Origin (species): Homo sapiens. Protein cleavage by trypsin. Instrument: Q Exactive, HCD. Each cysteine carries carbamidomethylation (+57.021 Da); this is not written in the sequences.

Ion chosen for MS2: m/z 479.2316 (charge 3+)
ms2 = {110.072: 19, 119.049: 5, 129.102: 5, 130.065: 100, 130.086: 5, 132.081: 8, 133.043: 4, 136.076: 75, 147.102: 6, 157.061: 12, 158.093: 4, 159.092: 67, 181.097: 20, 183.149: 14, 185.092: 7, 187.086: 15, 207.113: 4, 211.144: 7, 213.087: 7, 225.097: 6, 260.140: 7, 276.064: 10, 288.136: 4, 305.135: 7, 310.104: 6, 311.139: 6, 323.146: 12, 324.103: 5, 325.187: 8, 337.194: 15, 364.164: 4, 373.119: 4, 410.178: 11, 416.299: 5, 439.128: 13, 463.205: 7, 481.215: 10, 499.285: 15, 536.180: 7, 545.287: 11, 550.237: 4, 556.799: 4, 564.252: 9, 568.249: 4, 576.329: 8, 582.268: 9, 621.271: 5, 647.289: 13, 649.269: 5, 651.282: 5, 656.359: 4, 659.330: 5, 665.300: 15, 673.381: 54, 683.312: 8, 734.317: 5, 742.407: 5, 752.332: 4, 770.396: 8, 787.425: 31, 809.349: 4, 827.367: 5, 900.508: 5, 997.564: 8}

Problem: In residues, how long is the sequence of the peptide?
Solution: The peptide is 11 residues long.

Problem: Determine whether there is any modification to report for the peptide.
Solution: The answer is no.

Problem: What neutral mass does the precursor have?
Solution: 1434.673 Da, i.e. (m/z − 1.00728) × 3.

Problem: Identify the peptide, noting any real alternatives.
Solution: YCDPINPCLRK (99%)

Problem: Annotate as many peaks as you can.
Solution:
- 136.076: immonium Y
- 673.381: y5
- 787.425: y6
- 337.194: y5++
- 499.285: y8++
- 439.128: b3
- 582.268: int. PINPC
- 997.564: y8
- 576.329: y4
- 325.187: int. PIN
- 770.396: y6-NH3
- 536.180: b4
- 900.508: y7
- 324.103: b2
- 129.102: y1-H2O
- 649.269: b5
- 621.271: a5
- 416.299: y3
- 130.086: y1-NH3
- 133.043: immonium C(cam)
- 656.359: y5-NH3
- 556.799: y9++
- 373.119: int. CDP

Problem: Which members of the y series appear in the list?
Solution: y3, y4, y5, y6, y7, y8 and y9.

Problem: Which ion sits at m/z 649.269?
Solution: What appears at m/z 649.269 is b5, namely the first 5 residues (YCDPI), charge 1+.

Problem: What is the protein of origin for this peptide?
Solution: Stabilin-2 (STAB2, Q8WWQ8), residues 234 to 244.

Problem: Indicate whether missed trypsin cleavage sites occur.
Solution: 1 skipped, after R10.